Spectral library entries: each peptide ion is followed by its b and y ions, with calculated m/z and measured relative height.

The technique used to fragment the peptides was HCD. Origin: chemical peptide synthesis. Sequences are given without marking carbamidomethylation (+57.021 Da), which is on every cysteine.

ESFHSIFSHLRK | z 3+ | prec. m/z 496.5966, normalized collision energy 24
147.1128/7 y1
217.0819/11 b2
277.1821/20 y4²⁺
303.2139/5 y2
320.6981/18 y5²⁺
394.2323/21 y6²⁺
416.2980/30 y3
450.7743/12 y7²⁺
494.2903/100 y8²⁺
501.2092/9 b4
536.7460/8 b9²⁺
553.3569/22 y4
562.8198/86 y9²⁺
588.2413/6 b5
636.3540/67 y10²⁺
640.3889/28 y5
671.3386/38 b11²⁺
679.8701/29 y11²⁺
701.3253/10 b6
787.4573/14 y6
848.3937/5 b7
935.4258/4 b8
987.5734/2 y8

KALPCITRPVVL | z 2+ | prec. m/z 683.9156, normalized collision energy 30
200.1394/6 b2
231.1703/3 y2
313.2234/39 b3
410.2762/1 b4
427.2915/3 y4
470.7735/1 b8²⁺
519.2999/1 b9²⁺
527.8075/30 y9²⁺
568.8340/5 b10²⁺
583.3926/2 y5
584.3495/14 y10²⁺
618.3683/9 b11²⁺
683.3909/4 b6
797.5244/6 y7
940.5397/3 b8
957.5550/9 y8
1054.6078/100 y9
1167.6918/10 y10
1238.7289/10 y11

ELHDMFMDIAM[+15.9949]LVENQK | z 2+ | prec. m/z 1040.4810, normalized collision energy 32
147.1128/15 y1
275.1714/18 y2
380.1928/99 b3
389.2143/66 y3
495.2198/92 b4
518.2569/100 y4
602.2623/12 b10²⁺
617.3253/51 y5
626.2603/71 b5
675.7800/15 b11²⁺
730.4094/30 y6
773.3287/62 b6
877.4448/21 y7
903.3990/3 b15²⁺
904.3692/19 b7
919.4177/65 y15²⁺
948.4819/43 y8
1019.3961/56 b8
1061.5659/26 y9
1132.4802/30 b9
1176.5929/30 y10
1203.5173/25 b10
1307.6334/34 y11
1350.5527/11 b11
1454.7018/24 y12
1463.6367/5 b12
1562.7052/5 b13
1585.7423/11 y13
1700.7693/12 y14